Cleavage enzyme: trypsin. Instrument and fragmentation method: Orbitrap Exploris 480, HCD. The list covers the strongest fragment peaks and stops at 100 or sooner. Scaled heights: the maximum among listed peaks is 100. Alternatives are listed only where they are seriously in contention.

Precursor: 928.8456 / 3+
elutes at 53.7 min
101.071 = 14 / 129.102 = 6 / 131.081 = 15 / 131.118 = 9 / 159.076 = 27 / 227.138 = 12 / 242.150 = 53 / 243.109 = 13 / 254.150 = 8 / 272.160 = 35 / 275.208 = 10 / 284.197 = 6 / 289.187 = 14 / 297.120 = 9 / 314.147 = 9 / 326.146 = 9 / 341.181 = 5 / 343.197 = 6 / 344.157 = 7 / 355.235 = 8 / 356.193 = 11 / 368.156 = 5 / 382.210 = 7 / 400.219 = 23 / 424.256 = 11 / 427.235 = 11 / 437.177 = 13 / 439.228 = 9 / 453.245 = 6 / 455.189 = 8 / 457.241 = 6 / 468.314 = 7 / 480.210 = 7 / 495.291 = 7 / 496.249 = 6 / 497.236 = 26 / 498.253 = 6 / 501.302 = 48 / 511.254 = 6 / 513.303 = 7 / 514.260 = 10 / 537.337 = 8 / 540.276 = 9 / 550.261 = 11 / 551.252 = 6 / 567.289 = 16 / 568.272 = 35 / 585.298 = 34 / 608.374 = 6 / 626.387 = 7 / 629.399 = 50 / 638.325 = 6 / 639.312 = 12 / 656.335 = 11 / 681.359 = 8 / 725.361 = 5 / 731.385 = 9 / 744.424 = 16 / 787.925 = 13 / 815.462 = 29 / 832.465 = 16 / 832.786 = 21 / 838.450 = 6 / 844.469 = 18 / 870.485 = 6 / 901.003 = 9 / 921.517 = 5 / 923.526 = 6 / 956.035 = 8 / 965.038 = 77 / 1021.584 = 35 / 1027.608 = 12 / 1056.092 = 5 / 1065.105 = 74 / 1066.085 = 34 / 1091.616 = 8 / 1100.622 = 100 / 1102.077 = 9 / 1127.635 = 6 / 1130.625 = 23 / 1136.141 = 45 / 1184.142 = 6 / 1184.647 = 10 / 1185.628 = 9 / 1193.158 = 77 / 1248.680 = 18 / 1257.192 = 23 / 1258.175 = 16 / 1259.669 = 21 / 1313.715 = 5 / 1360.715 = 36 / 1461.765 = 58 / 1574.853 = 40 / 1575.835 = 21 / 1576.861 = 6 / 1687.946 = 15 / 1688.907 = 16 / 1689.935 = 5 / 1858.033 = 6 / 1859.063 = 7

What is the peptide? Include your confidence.
  SALQNAASIAGLLLTTECVIADKPEKK - 0.99

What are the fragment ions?
1100.622 is y21²⁺; 1193.158 is y23²⁺; 965.038 is y18²⁺; 1065.105 is y20²⁺; 1461.765 is y13; 242.150 is y4-H2O²⁺; 629.399 is y5; 501.302 is y4; 1136.141 is y22²⁺; 1574.853 is y14; 1360.715 is y12; 272.160 is b3; 568.272 is b6-NH3; 1021.584 is y19²⁺; 585.298 is b6; 815.462 is y7; 159.076 is b2; 497.236 is b5-NH3; 1130.625 is y10; 1257.192 is y24²⁺; 400.219 is b4; 1259.669 is y11; 1248.680 is y24-NH3²⁺; 844.469 is y15²⁺; 567.289 is b6-H2O; 744.424 is y6; 1687.946 is y15; 131.081 is a2; 101.071 is immonium Q; 243.109 is int. QN; 787.925 is y14²⁺; 1027.608 is y9; 639.312 is b7-NH3; 356.193 is int. LQN; 656.335 is b7; 1184.647 is y23-NH3²⁺; 275.208 is y2; 514.260 is b5; 314.147 is int. QNA; 731.385 is y13²⁺; 901.003 is y16²⁺; 1091.616 is y21-H2O²⁺; 254.150 is b3-H2O; 355.235 is int. IAGL; 956.035 is y18-H2O²⁺; 344.157 is int. NAAS; 382.210 is b4-H2O; 129.102 is y1-H2O; 838.450 is b9-H2O; 496.249 is b5-H2O; 1127.635 is y22-NH3²⁺; 1858.033 is y17; 343.197 is int. AASI; 1184.142 is y23-H2O²⁺; 284.197 is int. GLL; 638.325 is b7-H2O; 725.361 is b8-H2O; 1313.715 is y25²⁺; 1056.092 is y20-H2O²⁺; 341.181 is int. DKP

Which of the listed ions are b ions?
b2, b3, b4, b5, b6 and b7.